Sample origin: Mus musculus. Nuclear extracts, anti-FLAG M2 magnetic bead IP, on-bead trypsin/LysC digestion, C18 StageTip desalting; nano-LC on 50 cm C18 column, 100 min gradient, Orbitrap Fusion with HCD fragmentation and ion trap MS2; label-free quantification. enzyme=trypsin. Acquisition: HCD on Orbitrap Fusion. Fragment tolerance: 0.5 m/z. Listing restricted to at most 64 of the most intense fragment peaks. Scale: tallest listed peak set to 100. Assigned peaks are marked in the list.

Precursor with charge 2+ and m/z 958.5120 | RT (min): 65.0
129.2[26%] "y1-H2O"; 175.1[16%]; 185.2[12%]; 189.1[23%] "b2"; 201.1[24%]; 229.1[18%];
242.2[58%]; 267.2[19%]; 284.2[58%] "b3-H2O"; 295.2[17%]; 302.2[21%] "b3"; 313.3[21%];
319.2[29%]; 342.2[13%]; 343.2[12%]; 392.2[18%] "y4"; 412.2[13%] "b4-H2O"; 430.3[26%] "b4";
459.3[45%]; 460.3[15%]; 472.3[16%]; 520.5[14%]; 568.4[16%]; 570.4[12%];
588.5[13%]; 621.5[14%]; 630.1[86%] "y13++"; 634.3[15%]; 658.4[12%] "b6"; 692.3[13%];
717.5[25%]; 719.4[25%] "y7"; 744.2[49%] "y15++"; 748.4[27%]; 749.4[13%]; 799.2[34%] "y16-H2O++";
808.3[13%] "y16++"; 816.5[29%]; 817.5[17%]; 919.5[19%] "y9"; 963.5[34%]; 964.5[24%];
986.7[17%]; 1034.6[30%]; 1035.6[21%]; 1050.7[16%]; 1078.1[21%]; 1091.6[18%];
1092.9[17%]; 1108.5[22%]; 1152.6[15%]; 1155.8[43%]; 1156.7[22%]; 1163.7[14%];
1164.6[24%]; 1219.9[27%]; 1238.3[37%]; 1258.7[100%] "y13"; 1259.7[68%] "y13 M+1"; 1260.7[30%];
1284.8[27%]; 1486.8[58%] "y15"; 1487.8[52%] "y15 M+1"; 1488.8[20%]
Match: STLQPMPNGATVTLLGTSK (probable, 90%)
Modifications: none
Formula: C82H142N22O28S
Monoisotopic mass: 1915.0085 Da
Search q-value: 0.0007
Precursor neutral mass: 1915.009 Da